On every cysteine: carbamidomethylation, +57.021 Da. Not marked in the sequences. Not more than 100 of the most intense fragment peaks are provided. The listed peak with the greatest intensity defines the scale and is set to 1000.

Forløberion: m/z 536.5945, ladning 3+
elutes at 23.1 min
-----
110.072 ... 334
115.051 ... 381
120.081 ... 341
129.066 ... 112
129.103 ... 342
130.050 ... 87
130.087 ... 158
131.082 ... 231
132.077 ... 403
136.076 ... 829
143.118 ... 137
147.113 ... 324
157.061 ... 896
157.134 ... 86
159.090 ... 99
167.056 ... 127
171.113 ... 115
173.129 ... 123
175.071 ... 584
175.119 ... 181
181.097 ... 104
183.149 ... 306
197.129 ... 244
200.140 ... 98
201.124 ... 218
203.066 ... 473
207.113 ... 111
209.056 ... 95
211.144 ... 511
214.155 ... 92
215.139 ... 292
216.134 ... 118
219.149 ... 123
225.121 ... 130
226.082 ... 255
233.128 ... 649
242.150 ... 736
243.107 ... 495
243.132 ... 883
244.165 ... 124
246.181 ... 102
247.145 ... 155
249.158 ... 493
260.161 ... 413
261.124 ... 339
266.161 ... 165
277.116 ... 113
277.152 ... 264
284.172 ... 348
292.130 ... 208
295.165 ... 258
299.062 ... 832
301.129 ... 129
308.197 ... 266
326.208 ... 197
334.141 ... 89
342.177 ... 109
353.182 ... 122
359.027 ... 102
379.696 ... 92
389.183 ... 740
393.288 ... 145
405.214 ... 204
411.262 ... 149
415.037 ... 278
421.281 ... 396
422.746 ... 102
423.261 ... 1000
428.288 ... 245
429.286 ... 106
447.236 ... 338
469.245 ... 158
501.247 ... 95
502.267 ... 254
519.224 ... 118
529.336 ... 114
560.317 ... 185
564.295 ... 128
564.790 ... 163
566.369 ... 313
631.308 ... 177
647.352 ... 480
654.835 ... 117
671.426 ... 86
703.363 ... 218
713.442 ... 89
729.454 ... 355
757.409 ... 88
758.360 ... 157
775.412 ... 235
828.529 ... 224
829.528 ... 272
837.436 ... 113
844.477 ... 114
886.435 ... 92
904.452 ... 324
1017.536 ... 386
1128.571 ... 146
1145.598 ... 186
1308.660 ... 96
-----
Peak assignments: y1 (147.113) | y2 (284.172) | y3 (447.236) | y4 (560.317) | y5 (647.352) | y6 (775.412) | y7 (904.452) | y8 (1017.536) | y9 (1145.598) | y10 (1308.660) | y10++ (654.835) | y11++ (703.363) | y11+++ (469.245) | b2 (203.066) | y1-H2O (129.103) | y1-NH3 (130.087) | y2-H2O (266.161) | y6-NH3++ (379.696) | y7-H2O (886.435) | y9-NH3 (1128.571) | y9-H2O++ (564.295) | y9-NH3++ (564.790) | a2 (175.071) | internal PYQ (389.183) | internal YQL (405.214) | internal SLYH (501.247) | internal PYQL (502.267) | internal PYQLE (631.308) | H immonium (110.072) | Y immonium (136.076)
Top hit: SDPYQLEQSLYHK, 99%
Formula: C72H106N18O24 | Calculated monoisotopic mass: 1606.7627 Da | Precursor mass error: -0.7 ppm | Explained intensity: 32% | Backbone bonds with an ion: 11 of 12 | Protein's organism: Saccharomyces cerevisiae | Measured neutral mass: 1606.762 Da | Specificity: one end was not made by the enzyme | Order taken from the database: S1-D2

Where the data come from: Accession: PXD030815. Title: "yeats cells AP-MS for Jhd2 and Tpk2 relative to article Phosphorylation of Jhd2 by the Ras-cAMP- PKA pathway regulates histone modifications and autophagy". The sample was obtained from Saccharomyces cerevisiae. The sample: material: affinity-purified protein complexes from cell lysate; medium: YPD rich medium; time: grown to OD600 1.0; extract: anti-FLAG or IgG bead affinity purification, on-bead trypsin digest. Proteins were cut into peptides with trypsin. Spectra were recorded on Q Exactive HF using HCD fragmentation.